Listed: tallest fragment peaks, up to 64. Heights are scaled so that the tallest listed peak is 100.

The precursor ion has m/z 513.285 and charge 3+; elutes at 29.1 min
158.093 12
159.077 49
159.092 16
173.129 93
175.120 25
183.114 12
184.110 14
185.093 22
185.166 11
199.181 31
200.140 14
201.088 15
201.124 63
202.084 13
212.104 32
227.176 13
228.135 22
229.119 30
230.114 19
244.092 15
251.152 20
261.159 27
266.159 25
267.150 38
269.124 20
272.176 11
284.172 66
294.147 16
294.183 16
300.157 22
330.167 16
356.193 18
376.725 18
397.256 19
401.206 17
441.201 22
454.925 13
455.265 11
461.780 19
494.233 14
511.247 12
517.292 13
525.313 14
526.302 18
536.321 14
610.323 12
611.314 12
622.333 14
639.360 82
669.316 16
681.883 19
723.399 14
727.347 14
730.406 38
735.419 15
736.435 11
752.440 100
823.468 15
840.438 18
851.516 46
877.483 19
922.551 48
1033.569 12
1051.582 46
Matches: {"GTQTVEAVLNQIHK": "99%"}
PTMs: none | Chemical formula: C66H112N20O22 | Calculated mass: 1536.8260 Da | Backbone bonds with an ion: 9 of 13 | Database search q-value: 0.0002 | Precursor neutral mass: 1536.833 Da | Order not shown by the fragments: G1-T2, Q3-V5, H13-K14
Peak labels:
752.44: y6
173.13: int. TV-CO
639.36: y5
284.17: y2
201.12: int. TV
159.08: b2
922.55: y8
851.52: y7
1051.58: y9
267.15: y2-NH3
212.10: int. TQ-H2O
229.12: int. VE
266.16: y2-H2O
300.16: int. VEA
228.14: int. LN
251.15: int. IH
269.12: b3-H2O
681.88: y12-NH3++
397.26: y3
230.11: int. TQ
461.78: y8++
356.19: int. LNQ
376.73: y6++
526.30: y9++
401.21: int. TVEA
330.17: int. TVE
669.32: b7-H2O
201.09: int. EA
735.42: y6-NH3
200.14: int. LN-CO
622.33: y5-NH3
525.31: y4
517.29: y9-H2O++
1033.57: y9-H2O
183.11: int. TV-H2O
455.27: int. VLNQ

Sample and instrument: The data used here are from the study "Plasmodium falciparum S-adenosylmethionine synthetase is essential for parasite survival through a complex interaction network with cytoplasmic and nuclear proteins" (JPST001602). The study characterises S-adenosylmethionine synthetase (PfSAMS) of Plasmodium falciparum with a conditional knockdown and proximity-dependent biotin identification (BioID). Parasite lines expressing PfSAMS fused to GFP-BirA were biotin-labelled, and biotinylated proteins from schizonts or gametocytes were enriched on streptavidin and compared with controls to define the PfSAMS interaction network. Protease for the digest: trypsin. Ions fragmented via HCD.